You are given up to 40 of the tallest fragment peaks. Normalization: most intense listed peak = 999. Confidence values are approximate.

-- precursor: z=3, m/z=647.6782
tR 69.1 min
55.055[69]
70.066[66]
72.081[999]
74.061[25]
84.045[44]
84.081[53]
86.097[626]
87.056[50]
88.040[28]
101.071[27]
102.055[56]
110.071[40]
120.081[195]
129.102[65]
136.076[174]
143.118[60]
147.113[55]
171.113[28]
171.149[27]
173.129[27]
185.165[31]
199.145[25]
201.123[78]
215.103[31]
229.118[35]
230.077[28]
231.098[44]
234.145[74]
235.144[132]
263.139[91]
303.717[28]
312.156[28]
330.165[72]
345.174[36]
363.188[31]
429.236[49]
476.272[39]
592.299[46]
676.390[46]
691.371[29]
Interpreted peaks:
147.113: y1
74.061: y1(2+)
234.145: y2
363.188: y3
476.272: y4
676.390: y6
263.139: b2
592.299: b5
691.371: b6
129.102: y1-H2O
345.174: y3-H2O
235.144: a2
171.149: internal-VV-CO
173.129: internal-VT-CO
199.145: internal-VV
201.123: internal-VT
215.103: internal-VD
229.118: internal-EV
230.077: internal-DN
231.098: internal-TE
312.156: internal-VTE-H2O
330.165: internal-VTE
429.236: internal-VTEV
72.081: V immonium
84.045: E-H2O immonium
84.081: K-NH3 immonium
86.097: L/I immonium
87.056: N immonium
88.040: D immonium
102.055: E immonium
120.081: F immonium
136.076: Y immonium
Proposed peptides:
* VYVTEVVVDNFSLLESK, almost certain
Molecular formula: C89H141N19O29 | Calculated mass: 1940.0143 Da | Precursor error: -0.8 ppm | Matched intensity: 90% | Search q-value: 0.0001 | Stretches of unproven order: V1-Y2, V3-E5, V7-F11, S12-L13

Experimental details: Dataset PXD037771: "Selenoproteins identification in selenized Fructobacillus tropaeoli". Sample source (organism): Fructobacillus tropaeoli. Sample details: strain: CRL 2034; material: cell-free extract; medium: MRSf; time: 24 h growth; extract: size-exclusion chromatography selenium peak fraction, trypsin digest. Protease for the digest: trypsin. Mass spectrometer: Q Exactive HF. Fragmentation method: HCD.